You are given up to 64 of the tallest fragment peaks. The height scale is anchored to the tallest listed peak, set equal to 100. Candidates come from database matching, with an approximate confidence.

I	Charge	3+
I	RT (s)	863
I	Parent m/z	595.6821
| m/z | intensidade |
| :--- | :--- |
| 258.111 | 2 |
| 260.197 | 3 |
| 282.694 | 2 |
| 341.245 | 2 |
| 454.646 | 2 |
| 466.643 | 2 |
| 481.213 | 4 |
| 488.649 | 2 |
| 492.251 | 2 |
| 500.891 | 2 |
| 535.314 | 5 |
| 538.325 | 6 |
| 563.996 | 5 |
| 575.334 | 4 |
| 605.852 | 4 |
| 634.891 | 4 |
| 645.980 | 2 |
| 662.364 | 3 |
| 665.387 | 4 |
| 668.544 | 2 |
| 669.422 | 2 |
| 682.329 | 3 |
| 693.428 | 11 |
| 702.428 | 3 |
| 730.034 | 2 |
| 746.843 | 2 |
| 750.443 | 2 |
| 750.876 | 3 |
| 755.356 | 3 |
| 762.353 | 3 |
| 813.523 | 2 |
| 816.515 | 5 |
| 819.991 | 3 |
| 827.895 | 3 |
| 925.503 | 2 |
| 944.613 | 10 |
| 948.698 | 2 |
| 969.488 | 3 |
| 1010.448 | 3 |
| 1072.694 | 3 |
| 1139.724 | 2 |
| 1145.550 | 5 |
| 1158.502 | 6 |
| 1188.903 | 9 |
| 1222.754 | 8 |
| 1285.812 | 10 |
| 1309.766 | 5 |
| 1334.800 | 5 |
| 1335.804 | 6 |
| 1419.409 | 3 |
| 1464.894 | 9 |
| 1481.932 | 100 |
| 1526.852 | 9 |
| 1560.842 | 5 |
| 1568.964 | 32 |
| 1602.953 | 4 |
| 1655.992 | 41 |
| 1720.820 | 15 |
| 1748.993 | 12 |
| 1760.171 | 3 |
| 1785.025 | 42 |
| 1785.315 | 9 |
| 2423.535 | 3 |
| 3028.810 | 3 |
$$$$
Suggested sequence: [Acetyl]-SSSPVNVKKLKVSELK 99%
Modifications: acetylation on the N-terminus
Elemental formula: C79H141N21O25
Theoretical neutral mass: 1784.0407 Da
Error: -9.1 ppm
Backbone bonds with an ion: 11 of 15
Species: Rattus norvegicus
Neutral mass: 1784.024 Da
Order not fixed by the main ion series: P4-V5, N6-V7, L10-K11, S13-E14
Peak annotations: 1481.93 = y13, 1785.03 = prec, 1655.99 = y15, 1568.96 = y14, 944.61 = y8, 1285.81 = y11, 1464.89 = y13-NH3, 538.33 = int(PVNVK), 1309.77 = b12, 816.52 = y7, 575.33 = y5, 634.89 = y11-NH3^2, 605.85 = b11^2, 1072.69 = y9, 260.20 = y2, 819.99 = b15^2

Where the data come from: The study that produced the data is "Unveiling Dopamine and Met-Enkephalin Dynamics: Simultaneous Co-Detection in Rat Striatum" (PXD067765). Sample from Rattus norvegicus. The sample: material: striatal slice releasate; extract: C18 microbead capture. The samples were not digested with a protease. Spectra were acquired on timsTOF Pro 2.